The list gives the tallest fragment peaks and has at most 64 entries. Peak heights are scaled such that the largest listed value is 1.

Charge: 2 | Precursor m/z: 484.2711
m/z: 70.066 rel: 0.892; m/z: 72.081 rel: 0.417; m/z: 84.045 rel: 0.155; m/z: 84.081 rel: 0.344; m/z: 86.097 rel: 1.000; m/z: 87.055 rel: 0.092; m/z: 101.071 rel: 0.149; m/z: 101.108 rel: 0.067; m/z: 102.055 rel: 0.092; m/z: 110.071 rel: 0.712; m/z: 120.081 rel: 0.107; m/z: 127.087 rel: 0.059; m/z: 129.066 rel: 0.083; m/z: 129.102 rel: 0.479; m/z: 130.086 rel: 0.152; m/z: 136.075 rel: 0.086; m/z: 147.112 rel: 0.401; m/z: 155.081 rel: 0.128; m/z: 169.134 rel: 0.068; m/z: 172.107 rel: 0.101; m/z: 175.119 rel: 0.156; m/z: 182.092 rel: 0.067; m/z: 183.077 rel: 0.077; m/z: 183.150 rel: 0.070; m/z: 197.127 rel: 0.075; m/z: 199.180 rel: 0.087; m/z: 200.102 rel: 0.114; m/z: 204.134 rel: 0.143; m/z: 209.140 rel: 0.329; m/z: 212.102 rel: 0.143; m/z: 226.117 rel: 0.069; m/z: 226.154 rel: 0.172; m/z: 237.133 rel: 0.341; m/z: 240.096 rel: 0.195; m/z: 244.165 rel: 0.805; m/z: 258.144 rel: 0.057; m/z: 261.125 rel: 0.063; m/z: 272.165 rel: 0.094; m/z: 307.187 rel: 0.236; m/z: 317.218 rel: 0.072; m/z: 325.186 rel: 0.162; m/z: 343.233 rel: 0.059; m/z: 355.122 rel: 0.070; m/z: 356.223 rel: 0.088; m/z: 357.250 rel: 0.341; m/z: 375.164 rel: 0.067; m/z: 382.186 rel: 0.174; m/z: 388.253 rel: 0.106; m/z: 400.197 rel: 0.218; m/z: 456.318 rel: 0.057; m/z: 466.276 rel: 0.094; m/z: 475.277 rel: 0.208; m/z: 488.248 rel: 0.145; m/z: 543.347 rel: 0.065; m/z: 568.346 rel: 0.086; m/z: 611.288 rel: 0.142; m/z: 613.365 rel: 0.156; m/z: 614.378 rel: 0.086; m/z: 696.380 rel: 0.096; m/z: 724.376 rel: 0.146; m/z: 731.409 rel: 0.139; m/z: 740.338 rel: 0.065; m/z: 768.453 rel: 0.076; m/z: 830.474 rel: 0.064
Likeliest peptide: HVYPNIPK
Posterior probability: 0.99
PTMs: none
Calculated mass: 966.5287 Da
Intensity explained: 70%
Backbone bonds with an ion: 6 of 7
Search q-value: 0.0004
Protein's organism: Bos taurus
Observed mass: 966.528 Da
Termini: one end was not made by the enzyme
What each peak is:
86.097	L/I immonium
70.066	P immonium
244.165	y2
110.071	H immonium
129.102	y1-H2O
72.081	V immonium
147.112	y1
84.081	K-NH3 immonium
357.250	y3
237.133	b2
209.140	a2
400.197	b3
382.186	b3-H2O
226.154	y2-H2O
325.186	int PNI
130.086	y1-NH3
724.376	b6
488.248	int YPNI
212.102	int PN
611.288	b5
731.409	y6
696.380	a6
87.055	N immonium
136.075	Y immonium
568.346	y5
101.108	K immonium
375.164	int YPN
830.474	y7
261.125	int YP

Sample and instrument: Biological source: Bos taurus. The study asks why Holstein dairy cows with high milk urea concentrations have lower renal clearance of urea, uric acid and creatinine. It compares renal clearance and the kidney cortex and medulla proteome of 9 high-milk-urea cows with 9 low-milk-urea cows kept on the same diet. Recorded for this sample: strain: German Holstein; material: kidney cortex and medulla; medium: total mixed ration, 15% crude protein. For digestion, trypsin was used. Data were collected on Q Exactive HF.